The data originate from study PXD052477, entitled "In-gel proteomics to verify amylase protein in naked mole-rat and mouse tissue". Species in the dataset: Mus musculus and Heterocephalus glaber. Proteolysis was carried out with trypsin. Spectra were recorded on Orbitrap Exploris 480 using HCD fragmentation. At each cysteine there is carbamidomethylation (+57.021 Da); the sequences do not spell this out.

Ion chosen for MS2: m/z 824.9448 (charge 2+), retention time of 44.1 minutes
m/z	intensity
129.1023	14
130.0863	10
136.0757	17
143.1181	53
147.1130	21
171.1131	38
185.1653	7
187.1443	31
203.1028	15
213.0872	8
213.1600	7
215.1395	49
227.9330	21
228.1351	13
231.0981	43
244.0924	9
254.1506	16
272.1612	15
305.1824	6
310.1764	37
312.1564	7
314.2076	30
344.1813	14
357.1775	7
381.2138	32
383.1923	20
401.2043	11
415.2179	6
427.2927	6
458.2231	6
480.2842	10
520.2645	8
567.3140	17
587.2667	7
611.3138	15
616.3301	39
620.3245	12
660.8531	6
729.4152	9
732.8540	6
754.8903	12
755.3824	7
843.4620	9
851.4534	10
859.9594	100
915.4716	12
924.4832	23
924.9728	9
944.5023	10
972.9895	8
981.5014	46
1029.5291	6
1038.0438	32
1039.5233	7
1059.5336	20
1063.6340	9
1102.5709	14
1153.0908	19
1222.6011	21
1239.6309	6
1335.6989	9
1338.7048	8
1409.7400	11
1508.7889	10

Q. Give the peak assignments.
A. 129.10 y1-H2O, 130.09 y1-NH3, 136.08 imm(Y), 147.11 y1, 187.14 a2, 215.14 b2, 305.18 y3, 312.16 int(PDV), 314.21 b3, 427.29 b4, 616.33 y6, 729.42 y7, 843.46 y8, 944.50 y9, 1059.53 y10, 1222.60 y11

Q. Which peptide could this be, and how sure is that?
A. TIVLYDTNLPDVSAK, 99%
Likely co-fragmented peptide: AVTELNEPLSNEDRNLLSVAYK (3+), giving 171.11 b2, 272.16 b3, 310.18 y2, 381.21 y3, 401.20 b4, 480.28 y4, 567.31 y5, 1063.63 y9